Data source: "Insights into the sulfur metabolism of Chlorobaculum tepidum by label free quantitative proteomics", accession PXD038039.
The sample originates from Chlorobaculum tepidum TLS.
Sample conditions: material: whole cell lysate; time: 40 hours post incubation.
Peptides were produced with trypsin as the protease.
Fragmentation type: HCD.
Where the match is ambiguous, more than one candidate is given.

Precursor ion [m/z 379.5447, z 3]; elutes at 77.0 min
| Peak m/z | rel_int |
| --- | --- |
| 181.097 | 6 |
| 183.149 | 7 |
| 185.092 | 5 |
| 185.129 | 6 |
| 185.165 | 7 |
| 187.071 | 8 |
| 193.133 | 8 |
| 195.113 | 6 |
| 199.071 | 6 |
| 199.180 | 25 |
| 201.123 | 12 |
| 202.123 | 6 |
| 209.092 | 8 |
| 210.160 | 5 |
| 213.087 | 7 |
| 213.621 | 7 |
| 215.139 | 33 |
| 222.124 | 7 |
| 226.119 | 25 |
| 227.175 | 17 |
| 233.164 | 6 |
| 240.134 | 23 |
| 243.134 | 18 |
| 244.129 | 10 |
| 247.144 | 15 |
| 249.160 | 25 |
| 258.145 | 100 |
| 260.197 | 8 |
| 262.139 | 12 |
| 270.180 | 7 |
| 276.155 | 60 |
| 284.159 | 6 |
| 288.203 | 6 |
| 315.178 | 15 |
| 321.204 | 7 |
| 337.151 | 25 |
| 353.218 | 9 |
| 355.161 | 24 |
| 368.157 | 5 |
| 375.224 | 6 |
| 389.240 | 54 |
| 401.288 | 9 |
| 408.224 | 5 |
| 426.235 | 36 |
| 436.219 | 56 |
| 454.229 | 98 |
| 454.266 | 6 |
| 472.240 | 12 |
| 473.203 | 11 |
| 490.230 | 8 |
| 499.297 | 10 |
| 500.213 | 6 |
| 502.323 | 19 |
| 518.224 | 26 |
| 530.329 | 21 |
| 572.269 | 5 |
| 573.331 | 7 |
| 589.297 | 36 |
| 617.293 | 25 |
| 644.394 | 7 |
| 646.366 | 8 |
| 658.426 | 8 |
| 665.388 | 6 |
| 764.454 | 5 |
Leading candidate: EDKVYLLEK (almost certain)
Formula: C52H85N11O17
Monoisotopic mass: 1135.6125 Da
Explained intensity: 37%
Bonds covered: 5 of 8
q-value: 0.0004
Observed mass: 1135.612 Da
Residues the ladder does not order: E1-K3, E8-K9
Peak assignments:
mz,ion
258.145,y2-H2O
454.229,b4-H2O
276.155,y2
389.240,y3
617.293,b5-H2O
355.161,b3-H2O
502.323,y4
472.240,b4
665.388,y5
764.454,y6